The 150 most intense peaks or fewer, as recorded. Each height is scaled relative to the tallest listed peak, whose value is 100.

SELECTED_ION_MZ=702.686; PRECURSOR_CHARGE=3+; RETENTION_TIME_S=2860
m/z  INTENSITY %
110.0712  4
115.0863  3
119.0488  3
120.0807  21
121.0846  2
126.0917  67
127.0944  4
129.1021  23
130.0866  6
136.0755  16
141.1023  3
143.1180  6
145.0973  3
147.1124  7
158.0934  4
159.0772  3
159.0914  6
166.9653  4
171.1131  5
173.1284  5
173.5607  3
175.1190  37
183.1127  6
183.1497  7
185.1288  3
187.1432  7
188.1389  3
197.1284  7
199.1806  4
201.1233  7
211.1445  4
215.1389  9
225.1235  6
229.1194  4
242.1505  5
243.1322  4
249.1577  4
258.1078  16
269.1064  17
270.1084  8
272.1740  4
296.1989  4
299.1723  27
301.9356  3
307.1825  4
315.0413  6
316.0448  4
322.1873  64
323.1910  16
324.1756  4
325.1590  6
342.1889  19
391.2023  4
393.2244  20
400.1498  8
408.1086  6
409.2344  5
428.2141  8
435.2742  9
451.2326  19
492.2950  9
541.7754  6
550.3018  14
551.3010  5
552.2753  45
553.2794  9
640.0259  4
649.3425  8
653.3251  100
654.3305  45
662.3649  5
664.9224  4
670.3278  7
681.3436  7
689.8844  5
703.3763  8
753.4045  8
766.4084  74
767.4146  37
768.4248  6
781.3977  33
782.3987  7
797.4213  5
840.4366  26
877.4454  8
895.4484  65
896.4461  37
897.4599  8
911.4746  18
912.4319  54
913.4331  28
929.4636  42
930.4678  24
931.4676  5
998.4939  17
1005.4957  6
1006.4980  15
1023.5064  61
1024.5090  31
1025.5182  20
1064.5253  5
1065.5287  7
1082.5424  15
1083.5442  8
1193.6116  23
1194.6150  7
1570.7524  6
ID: QGRPLNDMK[+43.0058]QELTTEFR (99%)
Modifications: carbamylation on K9
Source protein: Interferon epsilon (IFNE, Q86WN2)
Species: Homo sapiens
Observed mass: 2105.036 Da
Ions assigned: immonium F 120.0807; immonium F iso1 121.0846; a2 158.0934; y1 175.1190; PL-CO internal 183.1497; LT-CO internal 187.1432; LT-H2O internal 197.1284; PL internal 211.1445; LT internal 215.1389; EL-H2O internal 225.1235; EL internal 243.1322; QE internal 258.1078; y2 322.1873; y2 iso1 323.1910; b3-H2O 324.1756; b3-NH3 325.1590; b3 342.1889; b7++ 391.2023; y3 451.2326; y4 552.2753; y4 iso1 553.2794; b6-NH3 649.3425; y5 653.3251; y5 iso1 654.3305; a7 753.4045; y6 766.4084; y6 iso1 767.4146; y6 iso2 768.4248; b7 781.3977; b7 iso1 782.3987; y7-H2O 877.4454; y7 895.4484; y7 iso1 896.4461; b8 912.4319; b8 iso1 913.4331; y8-H2O 1005.4957; y8-NH3 1006.4980; y8 1023.5064; y8 iso1 1024.5090; y8 iso2 1025.5182; b9-H2O 1065.5287

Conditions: Sampled organism(s): Homo sapiens. Cleaved with trypsin. The data were collected using HCD fragmentation.